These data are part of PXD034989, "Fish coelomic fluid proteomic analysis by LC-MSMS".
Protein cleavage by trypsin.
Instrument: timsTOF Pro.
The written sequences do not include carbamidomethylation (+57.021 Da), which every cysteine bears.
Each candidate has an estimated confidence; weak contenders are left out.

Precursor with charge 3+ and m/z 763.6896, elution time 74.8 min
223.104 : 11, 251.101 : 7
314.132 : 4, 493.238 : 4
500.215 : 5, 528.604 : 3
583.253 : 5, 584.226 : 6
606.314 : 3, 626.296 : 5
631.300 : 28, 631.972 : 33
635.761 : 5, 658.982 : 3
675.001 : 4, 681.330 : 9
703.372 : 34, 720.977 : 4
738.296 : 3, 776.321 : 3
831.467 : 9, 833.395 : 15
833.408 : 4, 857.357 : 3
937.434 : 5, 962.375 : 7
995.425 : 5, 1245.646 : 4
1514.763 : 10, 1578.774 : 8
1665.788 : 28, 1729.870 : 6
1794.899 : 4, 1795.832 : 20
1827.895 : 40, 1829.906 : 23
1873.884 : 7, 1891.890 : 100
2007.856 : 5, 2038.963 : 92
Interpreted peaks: y16 1891.89; y17 2038.96; y16-64 1827.90; y7 703.37; y14 1665.79; y16^3 631.30; a2 223.10; y13-64 1514.76; y8 831.47; y13 1578.77; b2 251.10; y16-18 1873.88; y16-18^2 937.43; int PESW 500.22; y5 493.24; y14^2 833.41; int PES 314.13; y11 1245.65; y6 606.31
Top hit: SYFPESWM[Oxidation]WEVKPISSSGR
Certainty: near certain, 99%
Modifications: oxidation on M8
Theoretical neutral mass: 2288.0572 Da
Precursor mass error: -4.5 ppm